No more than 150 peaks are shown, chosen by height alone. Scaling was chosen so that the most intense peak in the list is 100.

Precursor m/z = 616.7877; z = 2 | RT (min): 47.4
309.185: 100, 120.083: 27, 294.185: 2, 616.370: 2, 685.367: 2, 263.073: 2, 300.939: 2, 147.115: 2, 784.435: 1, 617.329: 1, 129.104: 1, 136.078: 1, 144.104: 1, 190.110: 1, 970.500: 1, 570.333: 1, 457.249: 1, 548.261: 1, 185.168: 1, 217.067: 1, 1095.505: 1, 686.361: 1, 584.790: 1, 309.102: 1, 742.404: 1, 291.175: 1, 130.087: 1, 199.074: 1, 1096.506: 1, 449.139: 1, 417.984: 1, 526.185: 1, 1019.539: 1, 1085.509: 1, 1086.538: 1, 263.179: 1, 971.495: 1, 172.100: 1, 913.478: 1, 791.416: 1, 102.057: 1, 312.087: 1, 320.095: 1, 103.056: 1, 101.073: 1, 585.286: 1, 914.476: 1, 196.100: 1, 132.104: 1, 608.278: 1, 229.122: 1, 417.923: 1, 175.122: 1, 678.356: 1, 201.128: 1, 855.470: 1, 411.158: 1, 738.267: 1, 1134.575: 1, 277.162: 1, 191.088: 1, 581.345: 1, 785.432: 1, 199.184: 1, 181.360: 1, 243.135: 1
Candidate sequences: {"M[Oxidation]DGEVDLYFK": "near certain"}
Mods: oxidation on M1; Monoisotopic mass: 1231.5431 Da; Error: +14.4 ppm; Intensity explained: 28%; Bonds covered: 8 of 9; From protein: Phosphate-specific transport system accessory protein PhoU (phoU, A0A2R7ZYM6); Protein's organism: Carnobacterium divergens; Neutral mass: 1231.561 Da
Marked peaks: 120.083 = Imm-F, 294.185 = y_2+, 685.367 = y_5+, 263.073 = b_2+, 147.115 = y_1+, 784.435 = y_6+, 129.104 = y_1-H2O+, 136.078 = Imm-Y, 970.500 = y_8+, 570.333 = y_4+, 457.249 = y_3+, 584.790 = p-CH4SO++, 130.087 = y_1-NH3+, 199.074 = b_2-CH4SO+, 449.139 = b_4+, 971.495 = y_8+ isotope, 913.478 = y_7+, 102.057 = Imm-E, 320.095 = b_3+, 585.286 = p-CH4SO++ isotope, 914.476 = y_7+ isotope, 608.278 = p-NH3++, 277.162 = y_2-NH3+, 785.432 = y_6+ isotope

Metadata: For digestion, trypsin was used. Acquired on Q Exactive HF-X with HCD.